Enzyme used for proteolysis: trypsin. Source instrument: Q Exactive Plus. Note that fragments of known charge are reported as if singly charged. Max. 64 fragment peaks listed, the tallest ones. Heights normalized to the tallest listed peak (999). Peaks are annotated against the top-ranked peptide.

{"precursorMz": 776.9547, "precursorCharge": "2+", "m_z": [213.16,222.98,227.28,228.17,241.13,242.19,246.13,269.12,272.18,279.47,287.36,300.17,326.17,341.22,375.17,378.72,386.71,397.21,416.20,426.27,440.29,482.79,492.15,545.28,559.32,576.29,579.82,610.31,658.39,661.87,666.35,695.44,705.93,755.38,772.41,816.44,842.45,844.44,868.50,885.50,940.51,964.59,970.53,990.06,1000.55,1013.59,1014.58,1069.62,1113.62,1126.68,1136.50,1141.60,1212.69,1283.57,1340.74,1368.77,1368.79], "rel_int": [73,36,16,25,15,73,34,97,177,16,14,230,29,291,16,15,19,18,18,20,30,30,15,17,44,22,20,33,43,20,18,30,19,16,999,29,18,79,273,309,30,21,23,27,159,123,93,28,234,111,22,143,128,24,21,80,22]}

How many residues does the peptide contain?
Its length is 14 residues.

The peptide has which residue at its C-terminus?
That is lysine (K).

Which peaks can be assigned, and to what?
* 559.32 = y5
* 658.39 = y6 +V
* 885.50 = y8 +NL
* 1000.55 = y9 +D
* 1113.62 = y10 +L
* 1212.69 = y11 +V
* 1340.74 = y12 +Q
* 213.16 = b2 +VL
* 341.22 = b3 +Q
* 440.29 = b4 +V
* 242.19 = y2-H2O
* 868.50 = y8-NH3
* 661.87 = y12-H2O²⁺

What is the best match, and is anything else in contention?
VLQVLDNLVNNAIK
Confidence in the match: 0.99
Other contenders: -

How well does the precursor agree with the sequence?
From the calculated m/z, 776.9565, an error of -2.3 ppm follows.